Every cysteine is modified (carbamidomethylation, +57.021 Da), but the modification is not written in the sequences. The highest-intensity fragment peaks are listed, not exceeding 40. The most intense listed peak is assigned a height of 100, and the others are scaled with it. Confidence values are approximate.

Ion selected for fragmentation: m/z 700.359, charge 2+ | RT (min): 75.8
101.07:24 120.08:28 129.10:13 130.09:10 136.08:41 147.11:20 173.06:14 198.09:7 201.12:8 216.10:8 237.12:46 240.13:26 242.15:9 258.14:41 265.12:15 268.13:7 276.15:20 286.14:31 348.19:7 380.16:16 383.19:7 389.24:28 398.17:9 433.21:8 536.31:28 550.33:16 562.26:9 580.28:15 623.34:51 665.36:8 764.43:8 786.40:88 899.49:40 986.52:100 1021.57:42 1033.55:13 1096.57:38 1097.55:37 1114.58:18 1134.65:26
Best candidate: DGLQSIYSFLEK
Estimated probability: 99%
Modified residues: none; Elemental formula: C64H98N14O21; Calculated mass: 1398.7031 Da; Bond coverage: 10 of 11; Order taken from the database: D1-G2
Peaks accounted for: 101.07 is immonium Q, 120.08 is immonium F, 129.10 is y1-H2O, 130.09 is y1-NH3, 136.08 is immonium Y, 147.11 is y1, 173.06 is b2, 198.09 is int(QS-H2O), 201.12 is int(SI), 216.10 is int(QS), 242.15 is int(LQ), 258.14 is a3, 268.13 is b3-H2O, 276.15 is y2, 286.14 is b3, 348.19 is int(SFL), 380.16 is int(YSF-H2O), 389.24 is y3, 398.17 is int(YSF), 536.31 is y4, 623.34 is y5, 786.40 is y6, 899.49 is y7, 986.52 is y8, 1096.57 is y9-H2O, 1097.55 is y9-NH3, 1114.58 is y9

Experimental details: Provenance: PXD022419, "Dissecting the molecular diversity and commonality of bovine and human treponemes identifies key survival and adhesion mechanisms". Sample conditions: organism: Treponema phagedenis; material: cell pellet. Protein digestion was performed with trypsin. Tandem mass spectra were obtained on Q Exactive.